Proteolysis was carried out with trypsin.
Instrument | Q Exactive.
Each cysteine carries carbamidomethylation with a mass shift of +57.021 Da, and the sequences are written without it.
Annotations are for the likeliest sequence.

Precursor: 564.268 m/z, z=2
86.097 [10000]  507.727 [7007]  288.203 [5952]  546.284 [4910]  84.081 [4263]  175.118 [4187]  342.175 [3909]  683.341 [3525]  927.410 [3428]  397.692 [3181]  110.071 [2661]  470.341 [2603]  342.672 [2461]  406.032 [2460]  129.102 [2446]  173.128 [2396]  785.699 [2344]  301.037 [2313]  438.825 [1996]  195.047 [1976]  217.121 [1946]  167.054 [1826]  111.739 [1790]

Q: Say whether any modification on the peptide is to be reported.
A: No modifications to list.

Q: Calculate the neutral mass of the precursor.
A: Neutral mass: 1126.521 Da; formula: (m/z − 1.00728) × 2.

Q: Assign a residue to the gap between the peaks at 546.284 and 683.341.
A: Gap of 137.057 observed, consistent with residue mass 137.059 for histidine (H).

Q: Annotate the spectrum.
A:
175.118,y1
288.203,y2
546.284,y4
683.341,y5
342.175,y5²⁺
927.410,y7
507.727,y8²⁺
397.692,y6-H2O²⁺
173.128,a2
86.097,Imm-L/I
110.071,Imm-H

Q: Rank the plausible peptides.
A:
  LSDEHEEIR (confident)

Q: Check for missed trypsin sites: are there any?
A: Missed cleavages: none.